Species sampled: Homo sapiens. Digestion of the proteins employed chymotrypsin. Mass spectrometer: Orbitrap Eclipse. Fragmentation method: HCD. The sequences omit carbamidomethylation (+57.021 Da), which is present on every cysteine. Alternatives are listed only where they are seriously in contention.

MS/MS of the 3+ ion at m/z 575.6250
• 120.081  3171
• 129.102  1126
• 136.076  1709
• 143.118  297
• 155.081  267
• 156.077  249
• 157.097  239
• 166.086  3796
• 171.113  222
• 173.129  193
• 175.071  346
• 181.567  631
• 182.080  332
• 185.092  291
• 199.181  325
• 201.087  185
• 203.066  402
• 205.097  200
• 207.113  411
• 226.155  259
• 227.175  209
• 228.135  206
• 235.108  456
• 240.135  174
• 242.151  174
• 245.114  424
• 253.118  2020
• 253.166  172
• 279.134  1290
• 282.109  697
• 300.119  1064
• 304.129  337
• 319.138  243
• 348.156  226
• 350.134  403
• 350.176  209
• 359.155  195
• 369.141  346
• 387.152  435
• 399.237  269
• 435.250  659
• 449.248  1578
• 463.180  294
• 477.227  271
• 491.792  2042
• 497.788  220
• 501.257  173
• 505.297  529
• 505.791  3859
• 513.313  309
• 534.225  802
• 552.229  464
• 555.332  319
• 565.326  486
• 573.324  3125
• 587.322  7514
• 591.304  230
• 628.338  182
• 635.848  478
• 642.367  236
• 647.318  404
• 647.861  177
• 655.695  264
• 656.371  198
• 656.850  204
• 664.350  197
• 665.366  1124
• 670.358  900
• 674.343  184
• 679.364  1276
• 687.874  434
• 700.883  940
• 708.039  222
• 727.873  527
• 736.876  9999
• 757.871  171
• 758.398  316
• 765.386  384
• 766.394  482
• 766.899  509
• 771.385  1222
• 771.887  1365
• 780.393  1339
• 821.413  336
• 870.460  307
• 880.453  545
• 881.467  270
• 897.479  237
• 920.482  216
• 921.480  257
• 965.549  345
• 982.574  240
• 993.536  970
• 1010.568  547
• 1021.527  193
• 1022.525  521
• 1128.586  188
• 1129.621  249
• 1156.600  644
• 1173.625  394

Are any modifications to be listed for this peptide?
No.

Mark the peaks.
b13^2+	736.876
b10^2+	587.322
b9^2+	505.791
y1	166.086
Imm-F	120.081
y2	253.118
Imm-Y	136.076
b8^2+	449.248
b14-17^2+	771.887
b14^2+	780.393
b12^2+	679.364
b14-18^2+	771.385
internal-PSD	300.119
b12-18^2+	670.358
internal-PSD-18	282.109
b10-17	1156.600
b9	1010.568
b13-18^2+	727.873
b11^2+	635.848
y5	552.229
y2-18	235.108
internal-PSDS	387.152
y3-18	350.134
internal-SD	203.066
b10	1173.625
internal-SS	175.071
b4	555.332
internal-YPSD	463.180
internal-PS	185.092
b3	399.237
a9	982.574
internal-PS-28	157.097
internal-YPS	348.156
b2-17	253.166

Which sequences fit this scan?
IRERPSSAIYPSDSF [very strong]

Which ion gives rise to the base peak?
The ion at m/z 736.876 is b13^2+, corresponding to the first 13 residues (IRERPSSAIYPSD), charge 2+.